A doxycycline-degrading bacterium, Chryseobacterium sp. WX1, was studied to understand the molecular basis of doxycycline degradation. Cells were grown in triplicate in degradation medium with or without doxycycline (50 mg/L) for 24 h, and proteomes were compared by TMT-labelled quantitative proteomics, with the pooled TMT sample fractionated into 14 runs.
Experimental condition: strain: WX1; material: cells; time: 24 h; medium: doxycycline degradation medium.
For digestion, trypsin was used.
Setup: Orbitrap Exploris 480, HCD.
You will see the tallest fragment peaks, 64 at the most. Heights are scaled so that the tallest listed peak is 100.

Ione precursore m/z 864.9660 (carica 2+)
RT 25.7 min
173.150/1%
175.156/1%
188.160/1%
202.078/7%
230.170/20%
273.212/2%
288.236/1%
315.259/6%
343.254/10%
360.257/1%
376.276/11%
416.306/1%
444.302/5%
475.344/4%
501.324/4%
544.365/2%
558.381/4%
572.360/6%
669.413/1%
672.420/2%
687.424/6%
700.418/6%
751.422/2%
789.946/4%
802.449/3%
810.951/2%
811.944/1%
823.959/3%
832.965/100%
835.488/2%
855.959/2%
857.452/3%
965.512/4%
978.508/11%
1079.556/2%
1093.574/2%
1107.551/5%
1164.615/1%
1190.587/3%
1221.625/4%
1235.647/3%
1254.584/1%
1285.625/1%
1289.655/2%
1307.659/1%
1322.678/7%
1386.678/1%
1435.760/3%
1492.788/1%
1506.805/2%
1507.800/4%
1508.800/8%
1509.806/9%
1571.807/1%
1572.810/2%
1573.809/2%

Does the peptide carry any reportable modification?
Yes. Present: a TMT 6/10/11-plex tag on the N-terminus, oxidation on M9 and a TMT 6/10/11-plex tag on K11.

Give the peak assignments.
230.17  tag ion
315.26  a1
343.25  b1
376.28  y1
416.31  a2
444.30  b2
475.34  y2
501.32  b3
544.37  a4
558.38  y3-CH4SO
572.36  b4
672.42  a5
687.42  y4-CH4SO
700.42  b5
751.42  y4
802.45  y5-CH4SO
832.97  p-CH4SO++
855.96  p-H2O++
965.51  y6-CH4SO
978.51  b7
1079.56  a8
1093.57  y7-CH4SO
1107.55  b8
1164.62  y8-CH4SO
1190.59  b9-CH4SO
1221.63  y9-CH4SO
1254.58  b9
1285.63  y9
1289.66  b10-CH4SO
1322.68  y10-CH4SO
1386.68  y10

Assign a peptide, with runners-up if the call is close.
[+229.1629]-LTGAQYDEM[+15.9949]VK[+229.1629], probability 99%